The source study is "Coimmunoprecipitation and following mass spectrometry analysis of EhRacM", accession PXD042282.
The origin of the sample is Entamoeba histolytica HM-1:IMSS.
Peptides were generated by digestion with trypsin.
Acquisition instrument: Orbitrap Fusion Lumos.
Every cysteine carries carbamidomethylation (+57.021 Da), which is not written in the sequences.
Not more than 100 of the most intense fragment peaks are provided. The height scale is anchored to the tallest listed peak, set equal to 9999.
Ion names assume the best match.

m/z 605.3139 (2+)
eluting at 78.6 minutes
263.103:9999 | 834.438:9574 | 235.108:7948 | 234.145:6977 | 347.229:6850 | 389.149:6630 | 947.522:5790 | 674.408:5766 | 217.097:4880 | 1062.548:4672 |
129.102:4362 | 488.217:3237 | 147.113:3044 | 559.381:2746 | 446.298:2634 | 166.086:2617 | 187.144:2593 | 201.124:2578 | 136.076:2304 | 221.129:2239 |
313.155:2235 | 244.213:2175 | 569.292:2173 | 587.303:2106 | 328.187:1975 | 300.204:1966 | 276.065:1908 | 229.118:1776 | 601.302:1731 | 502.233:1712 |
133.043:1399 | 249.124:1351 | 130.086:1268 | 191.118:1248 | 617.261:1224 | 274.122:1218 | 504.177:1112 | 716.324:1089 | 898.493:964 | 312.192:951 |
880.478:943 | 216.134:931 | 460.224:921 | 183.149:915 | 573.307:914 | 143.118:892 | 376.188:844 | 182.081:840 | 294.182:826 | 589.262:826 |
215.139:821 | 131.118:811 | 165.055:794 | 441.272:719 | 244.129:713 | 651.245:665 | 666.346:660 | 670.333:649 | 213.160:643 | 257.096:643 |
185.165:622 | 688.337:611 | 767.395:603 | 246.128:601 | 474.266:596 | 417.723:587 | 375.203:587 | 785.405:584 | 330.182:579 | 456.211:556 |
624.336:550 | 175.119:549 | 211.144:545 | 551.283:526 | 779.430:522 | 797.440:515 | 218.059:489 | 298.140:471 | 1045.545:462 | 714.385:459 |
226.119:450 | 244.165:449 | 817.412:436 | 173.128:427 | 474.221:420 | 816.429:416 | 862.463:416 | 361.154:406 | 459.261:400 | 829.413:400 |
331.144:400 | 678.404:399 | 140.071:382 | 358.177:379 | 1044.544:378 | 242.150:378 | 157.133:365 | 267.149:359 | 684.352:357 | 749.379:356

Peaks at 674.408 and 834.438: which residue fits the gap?
The peaks are 160.030 apart, matching cysteine (C) with carbamidomethylation with residue mass 160.031.

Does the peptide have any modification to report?
Negative.

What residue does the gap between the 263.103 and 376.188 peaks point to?
A residue mass of 113.084, that of leucine or isoleucine (L/I), matches the observed gap of 113.085.

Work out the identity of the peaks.
147.113	y1
234.145	y2
347.229	y3
446.298	y4
559.381	y5
674.408	y6
834.438	y7
417.723	y7(2+)
947.522	y8
474.266	y8(2+)
1062.548	y9
263.103	b2
376.188	b3
651.245	b5
129.102	y1-H2O
130.086	y1-NH3
216.134	y2-H2O
816.429	y7-H2O
817.412	y7-NH3
1044.544	y9-H2O
358.177	b3-H2O
235.108	a2
173.128	LS-CO internal
185.165	LV-CO internal
201.124	LS internal
213.160	LV internal
229.118	DL internal
246.128	LC-CO internal
274.122	LC internal
276.065	CD internal
328.187	DLV internal
389.149	DLC internal
441.272	DLVL internal
488.217	CDLV internal
502.233	LCDL internal
504.177	DLCD internal
133.043	Imm-C(cam)
1045.545	y9-H2O iso1

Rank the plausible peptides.
  FDLCDLVLSK (prob. 99%)

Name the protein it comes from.
TNase-like domain-containing protein (EHI_005150, C4M0A8), residues 583 to 592.

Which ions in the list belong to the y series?
y1, y2, y3, y4, y5, y6, y7, y8 and y9.

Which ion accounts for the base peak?
The peak at m/z 263.103 is assigned to b2, which represents the first 2 residues (FD), charge 1+.